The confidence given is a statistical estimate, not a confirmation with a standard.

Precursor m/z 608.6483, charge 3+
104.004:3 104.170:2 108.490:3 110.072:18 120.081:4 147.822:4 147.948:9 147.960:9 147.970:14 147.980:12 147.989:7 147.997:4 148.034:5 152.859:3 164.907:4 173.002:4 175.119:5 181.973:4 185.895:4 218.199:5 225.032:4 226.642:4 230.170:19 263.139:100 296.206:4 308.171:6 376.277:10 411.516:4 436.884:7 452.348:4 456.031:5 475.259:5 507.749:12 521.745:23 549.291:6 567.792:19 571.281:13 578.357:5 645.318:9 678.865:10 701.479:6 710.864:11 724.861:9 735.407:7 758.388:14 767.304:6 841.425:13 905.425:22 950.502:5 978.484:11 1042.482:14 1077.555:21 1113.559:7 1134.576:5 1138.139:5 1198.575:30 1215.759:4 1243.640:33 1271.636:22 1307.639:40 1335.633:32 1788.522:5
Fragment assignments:
* 263.139 = y2
* 758.388 = b6
* 905.425 = b7
* 1042.482 = b8
* 521.745 = b8(2+)
* 571.281 = b9(2+)
* 1198.575 = b10
* 1335.633 = b11
* 724.861 = b12(2+)
* 841.425 = b7-CH4SO
* 978.484 = b8-CH4SO
* 1077.555 = b9-CH4SO
* 1134.576 = b10-CH4SO
* 1271.636 = b11-CH4SO
* 1307.639 = a11
* 308.171 = internal-GHL
* 110.072 = immonium H
* 120.081 = immonium F
* 230.170 = cleaved tag
Rank 1: [TMT6plex]-GPSSEAM[Oxidation]HVGHLIPF
Probability: 95%
Mods: a TMT 6/10/11-plex tag on the N-terminus and oxidation on M7
Chemical formula: C79[13C]4H127N20[15N]O23S
Calculated monoisotopic mass: 1822.9239 Da
Error: -0.5 ppm
Cleavages seen: 8 of 14
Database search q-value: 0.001
Source protein: Tryptophan--tRNA ligase, cytoplasmic (WARS1, A0A8C0MJL8)
Position in protein: 168-182
Neutral mass: 1822.923 Da
Termini: one end was not made by the enzyme
Residues the ladder does not order: G1-A6, P14-F15

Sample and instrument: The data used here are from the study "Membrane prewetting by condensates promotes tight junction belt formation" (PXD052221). The sample analysed here came from Canis lupus familiaris. Conditions of this sample: strain: MDCK-II. The peptides come from proteins digested with trypsin. Instrument used: Orbitrap Fusion Lumos.